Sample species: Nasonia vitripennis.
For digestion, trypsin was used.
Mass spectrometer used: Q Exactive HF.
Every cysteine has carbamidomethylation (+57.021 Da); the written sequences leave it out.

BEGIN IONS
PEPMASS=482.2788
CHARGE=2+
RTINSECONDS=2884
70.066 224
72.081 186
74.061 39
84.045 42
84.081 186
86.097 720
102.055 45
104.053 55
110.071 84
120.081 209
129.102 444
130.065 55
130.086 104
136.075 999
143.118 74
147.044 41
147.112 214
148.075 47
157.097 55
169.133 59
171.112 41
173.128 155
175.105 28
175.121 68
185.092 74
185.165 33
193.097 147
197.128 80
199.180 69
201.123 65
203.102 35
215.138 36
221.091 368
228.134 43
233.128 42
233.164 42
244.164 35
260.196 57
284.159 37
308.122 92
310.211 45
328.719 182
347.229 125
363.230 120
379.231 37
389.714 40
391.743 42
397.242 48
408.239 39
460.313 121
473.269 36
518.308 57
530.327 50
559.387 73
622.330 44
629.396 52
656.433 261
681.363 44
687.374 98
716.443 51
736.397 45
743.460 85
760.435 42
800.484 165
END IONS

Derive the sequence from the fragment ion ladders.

The precursor appears at m/z 482.2788 with charge 2+; its neutral mass is 962.543 Da.

y ions read from the C-terminal end; the starting point is water plus a proton (19.018):
y1 147.112: +128.094 = K
y2 260.196: +113.084 = L/I
y3 347.229: +87.033 = S
y4 460.313: +113.084 = L/I
y6 656.433: +196.120 = tentatively P + V, order unknown
y7 743.460: +87.027 = S
y8 800.484: +57.024 = G
From the last y ion to the whole peptide (MH+): 163.07 = Y

Starting from a proton (1.007), the b series reads from the N-terminus:
b2 221.091: +220.084 = tentatively G + Y, order unknown
b3 308.122: +87.031 = S

Putting the steps together: YGS[gap 196.120]LSLK. This is not a full sequence. Any L could be I.

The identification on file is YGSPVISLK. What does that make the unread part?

196.120 = PV (calculated 196.121)
The peptide's calculated mass is 962.544 Da.

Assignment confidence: almost certain
Fragment annotation:
- 147.112: y1
- 260.196: y2
- 347.229: y3
- 460.313: y4
- 656.433: y6
- 328.719: y6²⁺
- 743.460: y7
- 800.484: y8
- 221.091: b2
- 308.122: b3
- 129.102: y1-H2O
- 130.086: y1-NH3
- 363.230: y7-H2O²⁺
- 391.743: y8-H2O²⁺
- 193.097: a2
- 473.269: precursor-H2O²⁺
- 157.097: internal SP-CO
- 169.133: internal PV-CO
- 173.128: internal IS-CO
- 185.092: internal SP
- 197.128: internal PV
- 201.123: internal IS
- 284.159: internal SPV
- 310.211: internal PVI
- 397.242: internal SPVI
- 70.066: imm. P
- 72.081: imm. V
- 84.081: imm. K-NH3
- 86.097: imm. L/I
- 136.075: imm. Y